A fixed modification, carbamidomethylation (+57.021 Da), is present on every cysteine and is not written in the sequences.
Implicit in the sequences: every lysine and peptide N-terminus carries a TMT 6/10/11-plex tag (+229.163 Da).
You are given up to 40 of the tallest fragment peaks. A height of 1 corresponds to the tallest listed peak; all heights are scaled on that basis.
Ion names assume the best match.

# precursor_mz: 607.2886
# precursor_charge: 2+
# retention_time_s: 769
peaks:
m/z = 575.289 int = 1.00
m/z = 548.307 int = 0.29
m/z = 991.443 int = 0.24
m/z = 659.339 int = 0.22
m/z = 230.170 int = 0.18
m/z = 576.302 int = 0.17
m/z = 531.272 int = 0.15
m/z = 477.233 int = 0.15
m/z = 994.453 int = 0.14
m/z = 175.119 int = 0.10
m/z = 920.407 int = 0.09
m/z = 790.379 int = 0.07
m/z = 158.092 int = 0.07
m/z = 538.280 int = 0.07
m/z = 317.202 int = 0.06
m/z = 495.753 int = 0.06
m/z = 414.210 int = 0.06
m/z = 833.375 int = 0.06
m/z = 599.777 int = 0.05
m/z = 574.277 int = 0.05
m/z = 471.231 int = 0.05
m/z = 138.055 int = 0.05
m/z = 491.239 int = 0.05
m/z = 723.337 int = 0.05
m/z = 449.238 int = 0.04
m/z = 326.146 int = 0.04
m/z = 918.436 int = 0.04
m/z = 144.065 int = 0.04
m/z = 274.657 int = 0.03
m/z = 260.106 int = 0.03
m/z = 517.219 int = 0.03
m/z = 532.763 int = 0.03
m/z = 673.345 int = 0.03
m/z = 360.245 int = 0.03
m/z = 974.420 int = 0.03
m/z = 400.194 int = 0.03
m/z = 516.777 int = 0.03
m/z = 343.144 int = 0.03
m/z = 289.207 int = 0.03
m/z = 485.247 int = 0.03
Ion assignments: 175.119 is y1 +R, 491.239 is y4 +MQG, 317.202 is b1 +S, 477.233 is b2 +C, 576.302 is b3 +V, 723.337 is b4 +M[Oxidation], 158.092 is y1-NH3, 574.277 is y5-CH4SO, 673.345 is y6-CH4SO, 833.375 is y7-CH4SO, 659.339 is b4-CH4SO, 790.379 is b5-CH4SO, 918.436 is b6-CH4SO, 289.207 is a1, 449.238 is a2, 548.307 is a3, 575.289 is precursor-CH4SO²⁺, 230.170 is tag ion
Proposed peptide: SCVM[Oxidation]MQGR (secure, 99%)
Modifications: oxidation on M4
Formula: C44[13C]4H85N14[15N]O15S3
Theoretical neutral mass: 1212.5616 Da
Precursor mass error: +0.8 ppm
Backbone bonds with an ion: 5 of 7
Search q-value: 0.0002
Taxon: Rattus norvegicus
Neutral mass: 1212.563 Da
Order not shown by the fragments: M5-G7

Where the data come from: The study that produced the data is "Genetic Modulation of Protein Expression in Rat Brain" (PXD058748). The origin of the sample is Rattus norvegicus. Conditions of this sample: material: whole brain. Enzyme: trypsin. Acquisition details: instrument Orbitrap Fusion, fragmentation HCD.